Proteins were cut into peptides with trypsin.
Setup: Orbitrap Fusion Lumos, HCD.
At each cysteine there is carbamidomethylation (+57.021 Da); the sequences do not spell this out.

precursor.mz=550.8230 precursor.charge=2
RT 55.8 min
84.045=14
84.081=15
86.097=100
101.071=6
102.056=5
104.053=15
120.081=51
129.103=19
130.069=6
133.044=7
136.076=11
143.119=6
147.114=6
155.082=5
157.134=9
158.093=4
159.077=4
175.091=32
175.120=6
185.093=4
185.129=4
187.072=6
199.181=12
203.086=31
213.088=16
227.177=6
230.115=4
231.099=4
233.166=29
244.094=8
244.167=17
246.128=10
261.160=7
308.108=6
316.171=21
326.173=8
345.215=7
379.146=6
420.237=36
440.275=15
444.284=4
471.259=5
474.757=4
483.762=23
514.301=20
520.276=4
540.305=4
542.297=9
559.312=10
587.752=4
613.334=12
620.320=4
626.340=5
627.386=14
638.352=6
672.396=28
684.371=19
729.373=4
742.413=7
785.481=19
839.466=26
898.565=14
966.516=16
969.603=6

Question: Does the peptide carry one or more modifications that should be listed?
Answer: No, none.

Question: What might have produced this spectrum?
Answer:
1. MALLLDVTPK: almost certain, 99%

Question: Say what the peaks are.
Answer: 84.081 is imm K-NH3, 86.097 is imm L/I, 104.053 is imm M, 129.103 is y1-H2O, 147.114 is y1, 175.091 is a2, 203.086 is b2, 244.167 is y2, 316.171 is b3, 345.215 is y3, 444.284 is y4, 559.312 is y5, 672.396 is y6, 785.481 is y7, 839.466 is b8-H2O, 898.565 is y8, 969.603 is y9